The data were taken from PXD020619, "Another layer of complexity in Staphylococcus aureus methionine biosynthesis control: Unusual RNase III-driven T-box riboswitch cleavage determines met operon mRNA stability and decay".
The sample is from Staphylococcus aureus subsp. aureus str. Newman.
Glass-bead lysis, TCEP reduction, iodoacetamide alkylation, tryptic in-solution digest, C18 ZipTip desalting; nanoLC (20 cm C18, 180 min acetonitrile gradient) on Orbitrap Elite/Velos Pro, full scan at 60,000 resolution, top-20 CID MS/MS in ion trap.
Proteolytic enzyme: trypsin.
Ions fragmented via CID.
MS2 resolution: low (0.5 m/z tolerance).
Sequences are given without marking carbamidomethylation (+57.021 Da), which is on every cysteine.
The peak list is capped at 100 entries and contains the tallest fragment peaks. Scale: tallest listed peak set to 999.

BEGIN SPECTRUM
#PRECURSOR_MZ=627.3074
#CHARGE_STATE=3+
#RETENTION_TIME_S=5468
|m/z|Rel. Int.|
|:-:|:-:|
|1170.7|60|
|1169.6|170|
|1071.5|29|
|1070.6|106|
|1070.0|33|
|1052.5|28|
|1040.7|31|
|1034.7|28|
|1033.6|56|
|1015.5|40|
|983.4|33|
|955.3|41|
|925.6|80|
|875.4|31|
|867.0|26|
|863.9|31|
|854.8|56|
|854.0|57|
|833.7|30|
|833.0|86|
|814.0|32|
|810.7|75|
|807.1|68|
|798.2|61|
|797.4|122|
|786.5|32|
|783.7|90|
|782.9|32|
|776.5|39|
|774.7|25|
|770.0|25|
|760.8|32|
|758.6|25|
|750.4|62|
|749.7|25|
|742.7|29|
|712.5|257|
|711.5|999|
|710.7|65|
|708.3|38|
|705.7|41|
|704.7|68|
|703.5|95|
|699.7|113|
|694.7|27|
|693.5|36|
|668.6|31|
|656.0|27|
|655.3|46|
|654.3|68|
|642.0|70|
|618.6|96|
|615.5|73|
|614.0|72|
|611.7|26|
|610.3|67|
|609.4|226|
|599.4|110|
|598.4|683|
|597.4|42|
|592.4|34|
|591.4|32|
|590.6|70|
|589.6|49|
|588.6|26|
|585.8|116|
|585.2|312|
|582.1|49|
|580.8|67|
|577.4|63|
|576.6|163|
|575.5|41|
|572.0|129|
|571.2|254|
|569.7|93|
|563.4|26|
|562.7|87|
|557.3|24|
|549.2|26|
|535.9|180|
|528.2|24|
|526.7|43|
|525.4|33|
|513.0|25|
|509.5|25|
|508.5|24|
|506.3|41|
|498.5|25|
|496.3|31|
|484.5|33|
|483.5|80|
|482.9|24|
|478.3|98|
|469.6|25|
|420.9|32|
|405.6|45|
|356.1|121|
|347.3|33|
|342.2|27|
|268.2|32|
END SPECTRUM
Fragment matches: y4 (483.5), y5 (598.4), y6 (711.5), y7 (810.7), y8 (925.6), y9 (1040.7), b4 (525.4), b5 (654.3), b7²⁺ (478.3), b8 (1070.6), b8²⁺ (535.9), b9 (1169.6), b9²⁺ (585.2), b11²⁺ (699.7), y6-H2O (693.5), b9-H2O²⁺ (576.6), y4 isotope (484.5), y5 isotope (599.4), y6 isotope (712.5), b8 isotope (1071.5), b9 isotope (1170.7)
Top candidate: MK[Label:13C(6)15N(2)]EQEWDDVIDTNLK[Label:13C(6)15N(2)] (prob. 99%)
Mods: a heavy SILAC label on K2 and a heavy SILAC label on K15 | Monoisotopic mass: 1878.9004 Da | Precursor mass error: -0.0 ppm | Matched intensity: 47% | Bonds covered: 8 of 14 | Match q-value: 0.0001 | Source protein: 3-oxoacyl-[acyl-carrier-protein] reductase FabG (fabG, P0A0H9) | Residues: 101-115 | Species: Staphylococcus aureus | Measured neutral mass: 1878.900 Da | Order taken from the database: M1-Q4, T12-K15